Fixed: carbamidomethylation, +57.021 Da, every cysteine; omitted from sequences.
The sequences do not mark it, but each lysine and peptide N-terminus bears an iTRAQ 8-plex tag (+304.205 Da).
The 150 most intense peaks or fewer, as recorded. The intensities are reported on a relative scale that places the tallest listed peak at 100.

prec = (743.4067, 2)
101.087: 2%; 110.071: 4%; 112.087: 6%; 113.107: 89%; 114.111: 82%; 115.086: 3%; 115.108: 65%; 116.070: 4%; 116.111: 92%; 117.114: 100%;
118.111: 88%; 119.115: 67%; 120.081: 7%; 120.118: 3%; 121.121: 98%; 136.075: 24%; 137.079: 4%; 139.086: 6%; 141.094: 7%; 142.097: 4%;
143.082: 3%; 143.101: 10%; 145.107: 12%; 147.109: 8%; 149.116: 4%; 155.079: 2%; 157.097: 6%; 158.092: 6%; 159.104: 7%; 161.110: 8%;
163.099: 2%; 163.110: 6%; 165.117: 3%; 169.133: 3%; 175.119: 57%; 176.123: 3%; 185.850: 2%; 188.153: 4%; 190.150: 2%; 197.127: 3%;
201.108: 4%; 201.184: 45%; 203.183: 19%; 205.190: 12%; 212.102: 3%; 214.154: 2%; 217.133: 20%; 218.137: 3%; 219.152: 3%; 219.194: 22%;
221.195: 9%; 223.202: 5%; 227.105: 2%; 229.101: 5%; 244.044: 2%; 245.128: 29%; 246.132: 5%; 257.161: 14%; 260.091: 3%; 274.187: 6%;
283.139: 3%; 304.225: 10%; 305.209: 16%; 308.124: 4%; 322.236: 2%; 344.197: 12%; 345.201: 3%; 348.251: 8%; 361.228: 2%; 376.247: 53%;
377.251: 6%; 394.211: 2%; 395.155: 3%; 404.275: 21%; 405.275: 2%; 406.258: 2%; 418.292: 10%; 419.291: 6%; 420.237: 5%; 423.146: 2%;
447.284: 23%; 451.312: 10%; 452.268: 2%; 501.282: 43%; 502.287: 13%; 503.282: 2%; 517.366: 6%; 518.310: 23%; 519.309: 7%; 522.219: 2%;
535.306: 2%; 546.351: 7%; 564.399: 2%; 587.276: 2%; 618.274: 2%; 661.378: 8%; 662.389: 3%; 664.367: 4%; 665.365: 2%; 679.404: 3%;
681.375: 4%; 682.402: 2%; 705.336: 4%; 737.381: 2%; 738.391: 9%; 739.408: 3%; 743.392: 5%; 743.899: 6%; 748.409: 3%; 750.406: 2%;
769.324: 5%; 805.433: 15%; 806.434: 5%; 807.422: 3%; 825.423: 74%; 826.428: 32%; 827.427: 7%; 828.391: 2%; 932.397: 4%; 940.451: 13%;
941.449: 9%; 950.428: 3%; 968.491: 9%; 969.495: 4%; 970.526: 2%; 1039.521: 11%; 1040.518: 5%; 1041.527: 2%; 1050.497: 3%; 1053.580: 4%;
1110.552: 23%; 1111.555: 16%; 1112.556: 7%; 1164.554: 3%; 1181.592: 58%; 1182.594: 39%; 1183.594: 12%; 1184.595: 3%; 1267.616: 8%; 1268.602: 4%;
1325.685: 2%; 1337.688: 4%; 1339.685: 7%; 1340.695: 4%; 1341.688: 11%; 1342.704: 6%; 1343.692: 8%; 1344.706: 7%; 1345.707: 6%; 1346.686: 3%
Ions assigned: 117.114 = tag reporter, 121.121 = tag reporter, 116.111 = tag reporter, 113.107 = tag reporter, 118.111 = tag reporter, 114.111 = tag reporter, 825.423 = y7, 119.115 = tag reporter, 115.108 = tag reporter, 175.119 = y1, 376.247 = b1, 501.282 = y4-17, 826.428 = y7 iso1, 245.128 = internal PF, 136.075 = immonium Y, 447.284 = b2, 518.310 = y4, 1110.552 = y10, 217.133 = internal PF-28, 1111.555 = y10 iso1, 305.209 = whole tag, 805.433 = b6, 257.161 = y2-17, 940.451 = y8, 502.287 = y4-17 iso1, 344.197 = internal PFV, 1039.521 = y9, 968.491 = b7, 941.449 = y8 iso1, 738.391 = y6, 661.378 = b4, 348.251 = a1, 1112.556 = y10 iso2, 546.351 = b3, 519.309 = y4 iso1, 827.427 = y7 iso2, 112.087 = immonium R-17, 377.251 = b1 iso1, 274.187 = y2, 158.092 = y1-17, 806.434 = b6 iso1, 246.132 = internal PF iso1, 1040.518 = y9 iso1, 137.079 = immonium Y iso1, 308.124 = internal SGY, 969.495 = b7 iso1, 681.375 = y5, 345.201 = internal PFV iso1, 807.422 = y7-18, 218.137 = internal PF-28 iso1, 176.123 = y1 iso1, 748.409 = b5, 120.118 = tag reporter, 1041.527 = y9 iso2
Assignment: AAVDSGYPFVR
Probability correct: 0.99
PTMs: only the fixed ones; Molecular formula: C61[13C]7H104N17[15N]O19; Theoretical neutral mass: 1484.7930 Da; Precursor error: +3.9 ppm; Share of listed intensity explained: 69%; Bond coverage: 9 of 10; Protein match: Vesicle-fusing ATPase (PHATRDRAFT_12620, B7G0L9); Protein positions: 350-360; Species: Phaeodactylum tricornutum

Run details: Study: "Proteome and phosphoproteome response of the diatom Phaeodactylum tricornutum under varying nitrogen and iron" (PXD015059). The sample originates from Phaeodactylum tricornutum. The sample: material: cells. enzyme=trypsin. The experiment used LTQ Orbitrap Velos as its mass spectrometer.